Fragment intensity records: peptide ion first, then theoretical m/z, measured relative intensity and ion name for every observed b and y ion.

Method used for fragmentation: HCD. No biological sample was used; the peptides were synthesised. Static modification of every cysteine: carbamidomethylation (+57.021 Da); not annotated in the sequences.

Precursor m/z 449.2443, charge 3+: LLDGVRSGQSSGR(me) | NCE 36
> 189.135 6 <y1>
> 227.175 4 <b2>
> 246.156 1 <y2>
> 333.188 2 <y3>
> 420.220 4 <y4>
> 424.720 2 <y8++>
> 474.254 2 <y9++>
> 502.765 100 <y10++>
> 548.279 1 <y5>
> 560.279 70 <y11++>
> 605.300 7 <y6>
> 616.821 32 <y12++>
> 692.332 16 <y7>

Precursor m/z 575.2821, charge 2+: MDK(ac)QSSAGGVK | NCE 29
> 147.113 13 <y1>
> 246.181 3 <y2>
> 247.075 13 <b2>
> 303.166 1 <y7++>
> 303.203 5 <y3>
> 360.224 15 <y4>
> 417.180 50 <b3>
> 424.184 2 <b8++>
> 431.261 11 <y5>
> 452.248 52 <y9++>
> 509.762 13 <y10++>
> 518.293 24 <y6>
> 545.239 8 <b4>
> 605.325 100 <y7>
> 632.271 3 <b5>
> 733.384 66 <y8>
> 903.489 30 <y9>
> 1003.451 1 <b10>
> 1018.516 32 <y10>

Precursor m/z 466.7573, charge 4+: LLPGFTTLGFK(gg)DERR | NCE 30
> 166.114 4 <y2++>
> 175.119 5 <y1>
> 227.175 19 <b2>
> 230.635 15 <y3++>
> 322.170 2 <y6+++>
> 331.220 5 <y2>
> 341.177 2 <y7+++>
> 378.872 2 <y8+++>
> 409.217 3 <y5++>
> 460.263 3 <y3>
> 482.752 9 <y6++>
> 511.262 83 <y7++>
> 528.318 1 <b5>
> 546.618 57 <y13+++>
> 567.804 28 <y8++>
> 618.328 25 <y9++>
> 668.852 35 <y10++>
> 742.386 38 <y11++>
> 770.897 100 <y12++>
> 819.423 1 <y13++>

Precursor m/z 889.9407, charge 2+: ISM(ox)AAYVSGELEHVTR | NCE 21
> 175.119 8 <y1>
> 276.167 17 <y2>
> 348.159 6 <b3>
> 375.235 11 <y3>
> 419.196 14 <b4>
> 490.233 33 <b5>
> 512.294 21 <y4>
> 641.337 15 <y5>
> 653.296 26 <b6>
> 752.365 27 <b7>
> 754.421 13 <y6>
> 789.883 38 <y14++>
> 833.399 26 <y15++>
> 839.397 10 <b8>
> 883.463 9 <y7>
> 940.485 41 <y8>
> 1025.461 10 <b10>
> 1027.517 100 <y9>
> 1126.585 60 <y10>
> 1138.545 5 <b11>
> 1267.588 8 <b12>
> 1289.648 66 <y11>
> 1360.686 22 <y12>
> 1404.646 9 <b13>
> 1431.723 13 <y13>
> 1503.715 10 <b14>
> 1604.762 6 <b15>

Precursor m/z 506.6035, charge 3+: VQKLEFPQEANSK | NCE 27
> 147.113 2 <y1>
> 228.134 15 <b2>
> 234.145 4 <y2>
> 299.682 1 <b5++>
> 348.188 3 <y3>
> 356.229 1 <b3>
> 373.216 9 <b6++>
> 387.193 100 <y7++>
> 419.225 14 <y4>
> 421.742 5 <b7++>
> 460.727 13 <y8++>
> 469.313 3 <b4>
> 485.771 3 <b8++>
> 548.267 33 <y5>
> 550.293 1 <b9++>
> 598.356 11 <b5>
> 645.838 45 <y11++>
> 676.326 21 <y6>
> 709.867 17 <y12++>
> 745.424 24 <b6>
> 773.379 40 <y7>
> 920.447 4 <y8>
> 1049.490 3 <y9>
> 1162.574 3 <y10>

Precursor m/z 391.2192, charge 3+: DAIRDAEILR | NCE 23
> 175.119 4 <y1>
> 187.071 12 <b2>
> 201.147 3 <y3++>
> 286.145 1 <b5++>
> 288.203 16 <y2>
> 321.664 2 <b6++>
> 386.185 2 <b7++>
> 401.287 23 <y3>
> 436.751 20 <y7++>
> 456.257 2 <b4>
> 493.293 100 <y8++>
> 528.812 9 <y9++>
> 530.330 9 <y4>
> 571.283 2 <b5>
> 642.321 5 <b6>
> 771.363 6 <b7>

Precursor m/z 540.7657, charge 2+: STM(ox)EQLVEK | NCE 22
> 147.113 31 <y1>
> 189.087 41 <b2>
> 276.155 40 <y2>
> 336.122 7 <b3>
> 375.224 22 <y3>
> 446.726 100 <y7++>
> 465.165 11 <b4>
> 488.308 12 <y4>
> 497.250 35 <y8++>
> 593.224 9 <b5>
> 616.366 20 <y5>
> 706.308 18 <b6>
> 745.409 51 <y6>
> 805.376 22 <b7>
> 892.444 81 <y7>
> 934.419 11 <b8>

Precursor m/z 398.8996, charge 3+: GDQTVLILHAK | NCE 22
> 147.113 4 <y1>
> 173.056 67 <b2>
> 178.108 4 <y3++>
> 218.150 13 <y2>
> 234.650 9 <y4++>
> 291.192 23 <y5++>
> 301.114 13 <b3>
> 347.734 42 <y6++>
> 355.209 34 <y3>
> 397.268 30 <y7++>
> 402.162 10 <b4>
> 447.792 46 <y8++>
> 468.293 97 <y4>
> 501.230 6 <b5>
> 511.821 22 <y9++>
> 581.377 89 <y5>
> 614.314 8 <b6>
> 694.461 100 <y6>
> 793.529 15 <y7>
> 894.577 3 <y8>

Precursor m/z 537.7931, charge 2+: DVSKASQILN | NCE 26
> 133.061 84 <y1>
> 215.103 17 <b2>
> 246.145 39 <y2>
> 302.135 2 <b3>
> 358.682 7 <b7++>
> 359.229 3 <y3>
> 415.224 9 <b8++>
> 430.230 2 <b4>
> 471.766 2 <b9++>
> 501.267 4 <b5>
> 588.299 5 <b6>
> 716.357 60 <b7>
> 829.441 100 <b8>
> 860.484 28 <y8>
> 942.525 35 <b9>

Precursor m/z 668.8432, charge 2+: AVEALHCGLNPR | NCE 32
> 171.113 41 <b2>
> 175.119 8 <y1>
> 272.172 26 <y2>
> 300.155 39 <b3>
> 371.193 42 <b4>
> 386.215 11 <y3>
> 427.208 57 <y7++>
> 483.751 16 <y8++>
> 484.277 8 <b5>
> 499.299 3 <y4>
> 519.269 25 <y9++>
> 556.320 35 <y5>
> 583.790 35 <y10++>
> 621.336 16 <b6>
> 633.325 12 <y11++>
> 716.351 73 <y6>
> 781.366 8 <b7>
> 838.388 2 <b8>
> 853.410 100 <y7>
> 951.472 5 <b9>
> 966.494 30 <y8>
> 1037.531 25 <y9>
> 1065.515 11 <b10>
> 1166.573 25 <y10>

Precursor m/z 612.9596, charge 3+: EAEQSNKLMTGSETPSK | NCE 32
> 147.113 9 <y1>
> 201.087 19 <b2>
> 234.145 8 <y2>
> 330.130 4 <b3>
> 331.198 72 <y3>
> 394.183 1 <b7++>
> 403.698 7 <y8++>
> 432.245 24 <y4>
> 458.188 4 <b4>
> 469.218 2 <y9++>
> 561.288 10 <y5>
> 589.808 6 <y11++>
> 595.280 10 <b11++>
> 646.829 5 <y12++>
> 648.320 26 <y6>
> 659.263 3 <b6>
> 690.345 24 <y13++>
> 705.341 76 <y7>
> 754.375 14 <y14++>
> 787.358 10 <b7>
> 806.389 100 <y8>
> 818.896 16 <y15++>
> 854.415 9 <y16++>
> 900.442 19 <b8>
> 937.430 39 <y9>
> 1031.483 6 <b9>
> 1050.514 13 <y10>

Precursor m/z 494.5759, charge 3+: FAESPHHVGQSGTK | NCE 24
> 147.113 1 <y1>
> 219.113 33 <b2>
> 348.155 4 <b3>
> 403.683 2 <b7++>
> 407.214 5 <y8++>
> 435.187 1 <b4>
> 475.744 12 <y9++>
> 524.270 21 <y10++>
> 567.786 24 <y11++>
> 577.294 6 <y6>
> 632.307 100 <y12++>
> 667.826 67 <y13++>
> 669.299 2 <b6>
> 676.362 4 <y7>
> 813.421 4 <y8>